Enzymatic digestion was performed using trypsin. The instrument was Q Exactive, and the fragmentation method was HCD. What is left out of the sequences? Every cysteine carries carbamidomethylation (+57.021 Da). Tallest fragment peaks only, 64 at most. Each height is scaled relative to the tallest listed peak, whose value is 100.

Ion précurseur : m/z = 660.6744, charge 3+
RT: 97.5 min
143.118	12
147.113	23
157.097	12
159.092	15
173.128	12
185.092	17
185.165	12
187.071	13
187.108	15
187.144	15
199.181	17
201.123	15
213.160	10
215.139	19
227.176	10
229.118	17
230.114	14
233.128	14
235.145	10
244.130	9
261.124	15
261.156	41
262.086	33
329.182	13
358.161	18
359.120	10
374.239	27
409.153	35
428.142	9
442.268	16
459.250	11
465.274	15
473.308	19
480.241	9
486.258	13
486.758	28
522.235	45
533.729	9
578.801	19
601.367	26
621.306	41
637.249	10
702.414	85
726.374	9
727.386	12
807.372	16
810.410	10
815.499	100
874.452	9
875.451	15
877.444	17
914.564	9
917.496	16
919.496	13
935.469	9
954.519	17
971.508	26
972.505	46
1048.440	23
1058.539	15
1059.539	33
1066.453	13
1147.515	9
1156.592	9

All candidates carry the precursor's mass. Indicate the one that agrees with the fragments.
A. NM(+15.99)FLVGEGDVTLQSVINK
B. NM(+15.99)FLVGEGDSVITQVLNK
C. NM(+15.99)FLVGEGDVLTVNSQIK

B

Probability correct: 0.99
Fragment matches:
147.113 y1
157.097 internal-VG
185.165 internal-LV-CO
187.071 internal-GE
187.108 internal-SV
187.144 internal-IT-CO
213.160 internal-LV
215.139 internal-IT
230.114 internal-TQ
244.130 y2-NH3
261.156 y2
262.086 b2
329.182 internal-TQV
359.120 internal-GEGD
374.239 y3
409.153 b3
442.268 internal-VITQ
473.308 y4
522.235 b4
601.367 y5
621.306 b5
702.414 y6
807.372 b7
815.499 y7
914.564 y8
1048.440 b10-H2O
1066.453 b10
1147.515 b11-H2O